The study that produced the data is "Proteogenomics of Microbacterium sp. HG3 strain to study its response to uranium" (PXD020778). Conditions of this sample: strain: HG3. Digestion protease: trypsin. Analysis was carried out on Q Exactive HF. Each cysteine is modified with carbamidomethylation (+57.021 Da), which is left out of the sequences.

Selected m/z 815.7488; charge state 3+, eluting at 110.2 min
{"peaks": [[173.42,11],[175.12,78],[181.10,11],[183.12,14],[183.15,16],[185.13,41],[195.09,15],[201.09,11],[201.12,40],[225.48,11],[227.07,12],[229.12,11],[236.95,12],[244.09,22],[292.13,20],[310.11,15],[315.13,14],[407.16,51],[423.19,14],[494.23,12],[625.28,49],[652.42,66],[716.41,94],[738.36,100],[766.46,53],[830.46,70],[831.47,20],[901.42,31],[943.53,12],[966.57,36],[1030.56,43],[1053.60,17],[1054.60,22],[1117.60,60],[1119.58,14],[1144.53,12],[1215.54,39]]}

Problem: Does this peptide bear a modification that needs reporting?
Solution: Yes. Present: oxidation on M19.

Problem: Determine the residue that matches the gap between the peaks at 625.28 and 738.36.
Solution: A difference of 113.08 is observed; it matches leucine or isoleucine (L/I), residue mass 113.08.

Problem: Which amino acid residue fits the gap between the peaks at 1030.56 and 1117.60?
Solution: The peaks are 87.04 apart, matching serine (S) with residue mass 87.03.

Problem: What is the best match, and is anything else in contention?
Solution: GHDIAMIYQDALSSLNPAM[+15.9949]LIR
How sure: 99%

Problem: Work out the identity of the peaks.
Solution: 175.12 (y1), 716.41 (y6), 830.46 (y7), 1030.56 (y9), 1117.60 (y10), 195.09 (b2), 310.11 (b3), 423.19 (b4), 494.23 (b5), 625.28 (b6), 738.36 (b7), 901.42 (b8), 1215.54 (b11), 652.42 (y6-CH4SO), 766.46 (y7-CH4SO), 966.57 (y9-CH4SO), 1053.60 (y10-CH4SO), 185.13 (int(IA)), 201.12 (int(LS)), 229.12 (int(DI)), 244.09 (int(QD)), 292.13 (int(YQ)), 315.13 (int(QDA)), 407.16 (int(YQD))

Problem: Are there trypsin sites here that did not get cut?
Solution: Zero missed sites.